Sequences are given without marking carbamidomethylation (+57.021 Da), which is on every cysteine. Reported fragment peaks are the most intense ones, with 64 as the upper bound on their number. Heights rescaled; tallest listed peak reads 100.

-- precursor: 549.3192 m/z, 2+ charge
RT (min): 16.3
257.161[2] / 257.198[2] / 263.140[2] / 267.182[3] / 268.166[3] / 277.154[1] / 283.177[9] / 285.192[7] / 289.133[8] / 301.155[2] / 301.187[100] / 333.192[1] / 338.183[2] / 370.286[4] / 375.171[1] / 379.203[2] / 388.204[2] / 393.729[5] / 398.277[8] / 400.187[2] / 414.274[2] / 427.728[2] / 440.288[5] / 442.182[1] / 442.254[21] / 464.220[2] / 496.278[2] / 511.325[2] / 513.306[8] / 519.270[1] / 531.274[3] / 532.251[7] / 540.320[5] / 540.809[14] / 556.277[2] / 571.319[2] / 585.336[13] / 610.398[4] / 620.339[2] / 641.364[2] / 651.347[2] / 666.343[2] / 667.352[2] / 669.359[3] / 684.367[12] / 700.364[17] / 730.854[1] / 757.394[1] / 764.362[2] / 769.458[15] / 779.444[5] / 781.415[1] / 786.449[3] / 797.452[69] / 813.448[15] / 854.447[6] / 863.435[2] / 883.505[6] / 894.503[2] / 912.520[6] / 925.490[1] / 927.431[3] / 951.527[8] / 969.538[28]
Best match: KGVLDGGGLPGK [high, 99%]
Mods: none | Chemical formula: C48H84N14O15 | Cleavages seen: 9 of 11 | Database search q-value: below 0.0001 | Protein: DNA gyrase subunit B (gyrB, O33367) | Protein positions: 407-418 | Organism: Myxococcus xanthus
Peak assignments:
257.161[2] (unassigned) / 257.198[2] (a3) / 263.140[2] (unassigned) / 267.182[3] (b3-H2O) / 268.166[3] (b3-NH3) / 277.154[1] (b6-NH3^2) / 283.177[9] (y3-H2O) / 285.192[7] (b3) / 289.133[8] (unassigned) / 301.155[2] (unassigned) / 301.187[100] (y3) / 333.192[1] (unassigned) / 338.183[2] (unassigned) / 370.286[4] (unassigned) / 375.171[1] (unassigned) / 379.203[2] (unassigned) / 388.204[2] (unassigned) / 393.729[5] (unassigned) / 398.277[8] (b4) / 400.187[2] (unassigned) / 414.274[2] (y4) / 427.728[2] (unassigned) / 440.288[5] (unassigned) / 442.182[1] (unassigned) / 442.254[21] (unassigned) / 464.220[2] (unassigned) / 496.278[2] (b5-NH3) / 511.325[2] (unassigned) / 513.306[8] (b5) / 519.270[1] (unassigned) / 531.274[3] (unassigned) / 532.251[7] (unassigned) / 540.320[5] (prec-H2O^2) / 540.809[14] (prec-NH3^2) / 556.277[2] (unassigned) / 571.319[2] (unassigned) / 585.336[13] (y7) / 610.398[4] (unassigned) / 620.339[2] (unassigned) / 641.364[2] (unassigned) / 651.347[2] (unassigned) / 666.343[2] (unassigned) / 667.352[2] (unassigned) / 669.359[3] (unassigned) / 684.367[12] (b8) / 700.364[17] (y8) / 730.854[1] (unassigned) / 757.394[1] (unassigned) / 764.362[2] (unassigned) / 769.458[15] (a9) / 779.444[5] (b9-H2O) / 781.415[1] (unassigned) / 786.449[3] (unassigned) / 797.452[69] (b9) / 813.448[15] (y9) / 854.447[6] (unassigned) / 863.435[2] (unassigned) / 883.505[6] (unassigned) / 894.503[2] (b10) / 912.520[6] (y10) / 925.490[1] (unassigned) / 927.431[3] (unassigned) / 951.527[8] (b11) / 969.538[28] (y11)

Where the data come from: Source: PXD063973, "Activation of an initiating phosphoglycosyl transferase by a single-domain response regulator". The sample is from Myxococcus xanthus DK 1622. The sample: strain: DK1622 background; material: cells. Digested with trypsin. Fragmentation: HCD; instrument: Orbitrap Exploris 480.